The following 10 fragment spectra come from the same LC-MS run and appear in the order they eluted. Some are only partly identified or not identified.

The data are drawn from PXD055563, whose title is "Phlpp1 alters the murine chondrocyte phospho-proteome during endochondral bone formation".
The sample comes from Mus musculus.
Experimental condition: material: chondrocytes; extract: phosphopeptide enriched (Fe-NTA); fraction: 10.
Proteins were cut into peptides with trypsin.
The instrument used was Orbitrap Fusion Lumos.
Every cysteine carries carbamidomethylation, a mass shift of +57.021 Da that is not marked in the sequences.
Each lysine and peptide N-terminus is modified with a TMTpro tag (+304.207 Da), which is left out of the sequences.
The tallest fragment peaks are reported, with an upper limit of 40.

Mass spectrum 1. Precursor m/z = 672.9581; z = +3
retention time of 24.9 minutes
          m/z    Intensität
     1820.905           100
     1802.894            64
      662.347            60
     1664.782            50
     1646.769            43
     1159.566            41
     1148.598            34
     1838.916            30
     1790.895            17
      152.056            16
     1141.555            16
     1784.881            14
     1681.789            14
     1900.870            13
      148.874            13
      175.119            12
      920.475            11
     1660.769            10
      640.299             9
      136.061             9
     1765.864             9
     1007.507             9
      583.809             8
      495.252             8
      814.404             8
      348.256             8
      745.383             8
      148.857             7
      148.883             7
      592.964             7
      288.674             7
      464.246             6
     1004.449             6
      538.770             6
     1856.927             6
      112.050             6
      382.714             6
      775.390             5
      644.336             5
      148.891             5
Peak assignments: 175.119 (y1+ +R) | 464.246 (y4+ +TST) | 662.347 (y6+ +PT) | 288.674 (b2++ +RD) | 920.475 (b6+) | 1007.507 (b7+ +S) | 644.336 (y6-H2O+) | 745.383 (y7-H3PO4+) | 775.390 (b4-NH3+) | 495.252 (b7-H2O++) | 538.770 (b8-H3PO4++) | 640.299 (parent-H3PO4+++)
Potential peptides:
* RDSEAGSS[Phospho]T[Phospho]PTTSTR, likely, 70%
* RDSEAGS[Phospho]ST[Phospho]PTTSTR, long shot, 25%
Localization is not certain.

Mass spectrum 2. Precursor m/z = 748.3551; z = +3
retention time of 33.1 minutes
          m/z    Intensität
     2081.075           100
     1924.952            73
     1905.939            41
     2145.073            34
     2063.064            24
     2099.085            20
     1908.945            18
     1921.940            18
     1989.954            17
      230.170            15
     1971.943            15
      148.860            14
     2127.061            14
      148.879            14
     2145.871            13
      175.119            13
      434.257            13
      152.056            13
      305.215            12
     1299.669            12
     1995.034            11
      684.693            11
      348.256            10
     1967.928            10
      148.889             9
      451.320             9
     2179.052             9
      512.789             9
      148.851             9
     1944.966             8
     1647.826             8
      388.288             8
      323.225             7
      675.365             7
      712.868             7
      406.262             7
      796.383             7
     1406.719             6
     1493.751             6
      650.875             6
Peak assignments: 175.119 (y1+ +R) | 512.789 (y6++) | 712.868 (y10++) | 434.257 (b1+ +E) | 1406.719 (y10-H2O+) | 1493.751 (y11-H3PO4+) | 406.262 (a1+) | 305.215 (whole tag)
Potential peptides:
* EM[Oxidation]AS[Phospho]PSSESNESKR, very likely, 85%

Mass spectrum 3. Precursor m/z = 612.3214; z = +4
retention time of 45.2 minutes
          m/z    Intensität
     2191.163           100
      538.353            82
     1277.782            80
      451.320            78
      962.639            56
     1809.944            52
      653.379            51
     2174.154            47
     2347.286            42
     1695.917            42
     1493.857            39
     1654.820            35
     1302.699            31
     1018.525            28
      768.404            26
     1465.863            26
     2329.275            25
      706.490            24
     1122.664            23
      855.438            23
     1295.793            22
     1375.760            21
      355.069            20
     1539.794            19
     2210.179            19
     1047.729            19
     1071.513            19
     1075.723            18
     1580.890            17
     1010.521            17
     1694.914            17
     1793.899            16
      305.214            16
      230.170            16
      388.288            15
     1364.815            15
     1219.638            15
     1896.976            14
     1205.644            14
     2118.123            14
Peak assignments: 451.320 (y1+ +K) | 538.353 (y2+ +S) | 653.379 (y3+ +D) | 768.404 (y4+ +D) | 855.438 (y5+ +S) | 1071.513 (y7+ +SE) | 1375.760 (b6+) | 1793.899 (b10+) | 962.639 (b3-H3PO4+) | 1075.723 (b4-H3PO4+) | 1277.782 (b6-H3PO4+) | 1364.815 (b7-H3PO4+) | 1493.857 (b8-H3PO4+) | 1580.890 (b9-H3PO4+) | 1695.917 (b10-H3PO4+) | 305.214 (whole tag)
Potential peptides:
* RKS[Phospho]LSDSESDDSK, likely, 65%
* RKSLS[Phospho]DSESDDSK, long shot, 25%
* RKSLSDS[Phospho]ESDDSK, long shot, 5%
Localization is not certain.

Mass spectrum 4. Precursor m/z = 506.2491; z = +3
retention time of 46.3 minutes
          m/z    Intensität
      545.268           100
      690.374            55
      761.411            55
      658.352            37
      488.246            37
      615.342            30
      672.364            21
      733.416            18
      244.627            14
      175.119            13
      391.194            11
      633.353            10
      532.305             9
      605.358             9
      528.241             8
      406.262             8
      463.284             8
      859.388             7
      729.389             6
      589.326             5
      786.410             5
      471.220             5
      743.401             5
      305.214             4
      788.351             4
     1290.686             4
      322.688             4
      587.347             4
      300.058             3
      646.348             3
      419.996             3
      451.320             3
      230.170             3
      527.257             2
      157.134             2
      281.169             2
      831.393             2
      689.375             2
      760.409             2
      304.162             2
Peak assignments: 175.119 (y1+ +R) | 304.162 (y2+ +E) | 391.194 (y3+ +S) | 488.246 (y4+ +P) | 244.627 (y4++) | 545.268 (y5+ +G) | 658.352 (y6+ +L) | 729.389 (y7+ +A) | 786.410 (y8+ +G) | 406.262 (b1+ +T) | 463.284 (b2+ +G) | 788.351 (b5+ +S[Phospho]TG) | 859.388 (b6+ +A) | 471.220 (y4-NH3+) | 527.257 (y5-H2O+) | 528.241 (y5-NH3+) | 532.305 (b3-H3PO4+) | 633.353 (b4-H3PO4+) | 690.374 (b5-H3PO4+) | 761.411 (b6-H3PO4+) | 831.393 (a6+) | 305.214 (whole tag)
Potential peptides:
* TGS[Phospho]TGALGPSER, very likely, 85%
* TGST[Phospho]GALGPSER, long shot, 10%
Localization is not certain.

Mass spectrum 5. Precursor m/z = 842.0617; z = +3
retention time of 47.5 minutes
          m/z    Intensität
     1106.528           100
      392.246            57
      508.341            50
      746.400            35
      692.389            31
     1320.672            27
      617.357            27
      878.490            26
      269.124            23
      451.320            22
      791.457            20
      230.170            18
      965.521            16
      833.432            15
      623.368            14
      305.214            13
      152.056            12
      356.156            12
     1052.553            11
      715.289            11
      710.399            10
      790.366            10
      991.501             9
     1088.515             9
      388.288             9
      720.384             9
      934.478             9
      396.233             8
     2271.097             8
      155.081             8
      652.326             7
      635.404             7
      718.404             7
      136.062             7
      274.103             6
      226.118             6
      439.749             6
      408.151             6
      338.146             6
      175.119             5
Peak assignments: 451.320 (y1+ +K) | 508.341 (y2+ +G) | 623.368 (y3+ +D) | 790.366 (y4+ +S[Phospho]) | 392.246 (b1+ +S) | 617.357 (b3+ +PQ) | 746.400 (b4+ +E) | 833.432 (b5+ +S) | 934.478 (b6+ +T) | 991.501 (b7+ +G) | 1106.528 (b8+ +D) | 692.389 (y4-H3PO4+) | 791.457 (y5-H3PO4+) | 396.233 (y5-H3PO4++) | 878.490 (y6-H3PO4+) | 439.749 (y6-H3PO4++) | 965.521 (y7-H3PO4+) | 1052.553 (y8-H3PO4+) | 1320.672 (y11-H3PO4+) | 1088.515 (b8-H2O+) | 718.404 (a4+) | 155.081 (PG internal) | 226.118 (PQ internal) | 269.124 (PGN internal) | 274.103 (TGD internal) | 356.156 (PGNS internal) | 305.214 (whole tag)
Potential peptides:
* SPQESTGDPGNSSSVS[Phospho]DGK, near certain, 99%

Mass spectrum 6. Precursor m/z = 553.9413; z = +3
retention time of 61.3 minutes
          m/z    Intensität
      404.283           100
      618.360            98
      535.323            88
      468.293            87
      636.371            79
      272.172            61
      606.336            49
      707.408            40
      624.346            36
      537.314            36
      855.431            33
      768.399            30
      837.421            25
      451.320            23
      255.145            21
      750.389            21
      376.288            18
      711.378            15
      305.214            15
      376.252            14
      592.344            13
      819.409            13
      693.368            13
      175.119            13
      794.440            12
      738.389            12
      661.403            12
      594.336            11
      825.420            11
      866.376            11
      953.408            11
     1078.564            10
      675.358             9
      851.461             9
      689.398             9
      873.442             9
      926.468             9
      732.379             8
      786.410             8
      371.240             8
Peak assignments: 175.119 (y1+ +R) | 272.172 (y2+ +P) | 371.240 (y3+ +V) | 468.293 (y4+ +P) | 866.376 (y8+) | 953.408 (y9+ +S) | 404.283 (b1+ +V) | 535.323 (b2+ +M) | 636.371 (b3+ +T) | 707.408 (b4+ +A) | 794.440 (b5+ +S) | 851.461 (b6+ +G) | 255.145 (y2-NH3+) | 537.314 (y5-H3PO4+) | 624.346 (y6-H3PO4+) | 711.378 (y7-H3PO4+) | 768.399 (y8-H3PO4+) | 855.431 (y9-H3PO4+) | 926.468 (y10-H3PO4+) | 618.360 (b3-H2O+) | 689.398 (b4-H2O+) | 376.288 (a1+) | 305.214 (whole tag)
Potential peptides:
* VMTASGSSS[Phospho]PVPR, very likely, 95%

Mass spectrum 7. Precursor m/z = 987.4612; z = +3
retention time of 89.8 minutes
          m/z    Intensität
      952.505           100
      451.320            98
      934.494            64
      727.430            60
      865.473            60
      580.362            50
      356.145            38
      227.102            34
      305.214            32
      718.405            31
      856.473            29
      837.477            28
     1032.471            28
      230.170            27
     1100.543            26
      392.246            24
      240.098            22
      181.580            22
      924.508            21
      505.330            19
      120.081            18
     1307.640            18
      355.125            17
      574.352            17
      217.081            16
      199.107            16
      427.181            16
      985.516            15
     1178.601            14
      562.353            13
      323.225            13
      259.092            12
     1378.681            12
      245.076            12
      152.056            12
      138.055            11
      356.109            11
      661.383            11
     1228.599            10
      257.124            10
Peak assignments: 451.320 (y1+ +K) | 580.362 (y2+ +E) | 727.430 (y3+ +F) | 856.473 (y4+ +E) | 985.516 (y5+ +E) | 1100.543 (y6+ +D) | 1228.599 (y7+ +Q) | 392.246 (b1+ +S) | 505.330 (b2+ +L) | 562.353 (y2-H2O+) | 574.352 (b3-H3PO4+) | 661.383 (b4-H3PO4+) | 718.405 (b5-H3PO4+) | 865.473 (b6-H3PO4+) | 952.505 (b7-H3PO4+) | 1032.471 (b7-H2O+) | 1178.601 (b9-H3PO4+) | 1307.640 (b10-H3PO4+) | 1378.681 (b11-H3PO4+) | 199.107 (PE-CO internal) | 217.081 (DE-CO internal) | 227.102 (PE internal) | 245.076 (DE internal) | 257.124 (QQ internal) | 259.092 (EE internal) | 356.145 (PEE internal) | 427.181 (PEEA internal) | 120.081 (immonium F) | 305.214 (whole tag)
Potential peptides:
* SLS[Phospho]SGFSPEEAQQQDEEFEK, likely, 70%
* SLSS[Phospho]GFSPEEAQQQDEEFEK, long shot, 25%
Localization is not certain.

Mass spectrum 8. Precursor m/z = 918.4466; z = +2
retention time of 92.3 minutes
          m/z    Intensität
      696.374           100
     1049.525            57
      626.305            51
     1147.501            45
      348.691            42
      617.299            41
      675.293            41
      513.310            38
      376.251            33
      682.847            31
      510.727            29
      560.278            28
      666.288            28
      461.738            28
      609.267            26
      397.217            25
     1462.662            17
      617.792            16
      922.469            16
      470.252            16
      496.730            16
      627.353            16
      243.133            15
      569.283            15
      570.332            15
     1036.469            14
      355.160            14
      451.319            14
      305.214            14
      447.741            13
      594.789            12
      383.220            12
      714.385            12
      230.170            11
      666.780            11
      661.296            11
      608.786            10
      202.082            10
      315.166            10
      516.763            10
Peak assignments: 376.251 (b1+ +A) | 513.310 (b2+ +H) | 570.332 (b3+ +G) | 627.353 (b4+ +G) | 510.727 (b7++ +S[Phospho]PE) | 675.293 (b10++ +QSN) | 1462.662 (b11+ +L) | 243.133 (y2-H2O+) | 696.374 (b5-H3PO4+) | 922.469 (b7-H3PO4+) | 461.738 (b7-H3PO4++) | 569.283 (b9-H3PO4++) | 609.267 (b9-H2O++) | 626.305 (b10-H3PO4++) | 666.288 (b10-H2O++) | 666.780 (b10-NH3++) | 682.847 (b11-H3PO4++) | 202.082 (SN internal) | 315.166 (SNL internal) | 355.160 (PEQ internal) | 305.214 (whole tag)
Potential peptides:
* AHGGS[Phospho]PEQSNLLEI, near certain, 99%

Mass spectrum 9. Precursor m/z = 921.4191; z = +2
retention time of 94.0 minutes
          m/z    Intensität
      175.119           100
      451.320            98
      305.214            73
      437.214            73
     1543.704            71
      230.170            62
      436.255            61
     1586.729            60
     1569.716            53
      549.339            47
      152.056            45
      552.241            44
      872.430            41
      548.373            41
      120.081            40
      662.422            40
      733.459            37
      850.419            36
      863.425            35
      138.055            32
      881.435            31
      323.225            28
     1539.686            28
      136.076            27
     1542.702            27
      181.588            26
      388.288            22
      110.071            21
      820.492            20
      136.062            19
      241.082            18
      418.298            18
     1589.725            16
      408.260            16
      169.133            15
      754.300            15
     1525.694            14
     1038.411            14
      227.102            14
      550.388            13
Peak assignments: 175.119 (y1+ +R) | 437.214 (y3+ +FD) | 552.241 (y4+ +D) | 754.300 (y6+ +SD) | 436.255 (b1+ +M) | 549.339 (b2+ +L) | 662.422 (b3+ +L) | 733.459 (b4+ +A) | 820.492 (b5+ +S) | 408.260 (a1+) | 872.430 (parent-H3PO4++) | 120.081 (immonium F) | 305.214 (whole tag)
Potential peptides:
* MLLASTS[Phospho]SDDFDR, likely, 70%
* MLLAST[Phospho]SSDDFDR, long shot, 20%
Localization is not certain.

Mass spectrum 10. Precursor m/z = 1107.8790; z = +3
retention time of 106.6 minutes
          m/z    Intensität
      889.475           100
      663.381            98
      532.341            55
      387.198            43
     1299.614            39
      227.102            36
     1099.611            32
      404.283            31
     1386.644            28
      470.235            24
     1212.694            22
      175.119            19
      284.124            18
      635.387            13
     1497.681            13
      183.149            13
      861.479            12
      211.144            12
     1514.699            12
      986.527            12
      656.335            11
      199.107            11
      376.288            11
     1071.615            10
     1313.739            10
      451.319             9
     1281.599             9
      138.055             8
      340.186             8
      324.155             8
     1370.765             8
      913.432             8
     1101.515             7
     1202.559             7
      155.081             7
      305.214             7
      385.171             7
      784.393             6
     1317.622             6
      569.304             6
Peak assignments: 175.119 (y1+ +R) | 387.198 (y3+ +PD) | 1281.599 (y23++) | 404.283 (b1+ +V) | 532.341 (b2+ +Q) | 663.381 (b3+ +M) | 889.475 (b5+ +PE) | 986.527 (b6+ +P) | 1099.611 (b7+ +L) | 1212.694 (b8+ +L) | 1313.739 (b9+ +T) | 1370.765 (b10+ +G) | 470.235 (y4-H3PO4+) | 569.304 (y5-H3PO4+) | 656.335 (y6-H3PO4+) | 784.393 (y7-H3PO4+) | 913.432 (y8-H3PO4+) | 1101.515 (y10-H3PO4+) | 1202.559 (y11-H3PO4+) | 1299.614 (y12-H3PO4+) | 1386.644 (y13-H3PO4+) | 1514.699 (y14-H3PO4+) | 376.288 (a1+) | 635.387 (a3+) | 861.479 (a5+) | 1071.615 (a7+) | 155.081 (GP internal) | 183.149 (PL-CO internal) | 199.107 (PT internal) | 211.144 (PL internal) | 227.102 (PE internal) | 284.124 (GPE internal) | 324.155 (PEP internal) | 340.186 (EPL internal) | 385.171 (TGPE internal) | 305.214 (whole tag)
Potential peptides:
* VQMPEPLLTGPEIQSPTSTEQSVT[Phospho]PDR, near certain, 99%